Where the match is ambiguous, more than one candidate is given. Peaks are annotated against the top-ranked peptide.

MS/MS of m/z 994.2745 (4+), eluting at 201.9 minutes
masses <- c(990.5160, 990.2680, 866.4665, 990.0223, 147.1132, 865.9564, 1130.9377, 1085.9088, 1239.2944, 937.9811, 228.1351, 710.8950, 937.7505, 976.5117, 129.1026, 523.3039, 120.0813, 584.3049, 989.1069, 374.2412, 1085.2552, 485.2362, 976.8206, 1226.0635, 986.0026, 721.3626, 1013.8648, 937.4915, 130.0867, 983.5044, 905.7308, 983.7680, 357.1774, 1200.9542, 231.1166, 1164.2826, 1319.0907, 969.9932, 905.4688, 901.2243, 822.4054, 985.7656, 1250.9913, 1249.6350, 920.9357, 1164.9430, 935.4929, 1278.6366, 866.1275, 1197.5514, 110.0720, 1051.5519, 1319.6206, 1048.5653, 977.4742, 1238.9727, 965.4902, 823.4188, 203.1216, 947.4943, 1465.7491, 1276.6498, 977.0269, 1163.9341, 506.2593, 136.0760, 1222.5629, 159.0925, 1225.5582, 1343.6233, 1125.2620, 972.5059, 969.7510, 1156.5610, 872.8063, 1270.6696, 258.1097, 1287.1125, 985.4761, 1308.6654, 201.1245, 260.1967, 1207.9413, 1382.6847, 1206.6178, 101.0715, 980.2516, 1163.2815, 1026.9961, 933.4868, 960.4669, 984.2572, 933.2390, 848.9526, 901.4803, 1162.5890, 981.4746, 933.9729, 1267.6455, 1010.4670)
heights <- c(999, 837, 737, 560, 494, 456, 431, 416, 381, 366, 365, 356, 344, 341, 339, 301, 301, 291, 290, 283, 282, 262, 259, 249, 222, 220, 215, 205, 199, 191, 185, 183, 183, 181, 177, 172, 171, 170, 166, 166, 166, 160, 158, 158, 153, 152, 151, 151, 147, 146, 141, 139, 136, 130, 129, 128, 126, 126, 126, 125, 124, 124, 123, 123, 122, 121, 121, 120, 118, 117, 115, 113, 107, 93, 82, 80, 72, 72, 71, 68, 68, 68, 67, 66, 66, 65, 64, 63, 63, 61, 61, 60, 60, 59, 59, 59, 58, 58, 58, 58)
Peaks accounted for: 147.1132 [y1], 260.1967 [y2], 374.2412 [y3], 523.3039 [y9^2], 710.8950 [y12^2], 866.1275 [y23^3], 1013.8648 [y27^3], 1051.5519 [y28^3], 1085.2552 [y29^3], 1130.9377 [y30^3], 1163.9341 [y31^3], 1206.6178 [y32^3], 1249.6350 [y33^3], 937.4915 [y33^4], 228.1351 [b2], 357.1774 [b3], 485.2362 [b4], 584.3049 [b5], 721.3626 [b6], 822.4054 [b7], 935.4929 [b8], 1048.5653 [b9], 1162.5890 [b31^3], 1200.9542 [b32^3], 1238.9727 [b33^3], 1276.6498 [b34^3], 129.1026 [y1-H2O], 130.0867 [y1-NH3], 823.4188 [y14-H2O^2], 977.0269 [y17-H2O^2], 990.0223 [p-NH3^4], 101.0715 [imm(Q)], 110.0720 [imm(H)], 120.0813 [imm(F)], 937.7505 [y33^4 M+1], 990.2680 [p-NH3^4 M+1], 990.5160 [p-NH3^4 M+2]
Putative peptide: VQEQVHTLLSQDQAQAARLPPQDFLDRLSSLDNLK 90%
Mods: none
Formula: C172H281N51O57
Monoisotopic mass: 3973.0657 Da
Mass error: +0.8 ppm
Bond coverage: 15 of 34
Source protein: Cytoskeleton-associated protein 4 (CKAP4, Q07065)
Location: 506-540
Protein's organism: Homo sapiens
Order taken from the database: V1-Q2, S10-D12, Q13-D23, F24-D26, R27-L31

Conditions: Material from Homo sapiens was analysed. Digestion of the proteins employed trypsin. Precursors were fragmented using HCD.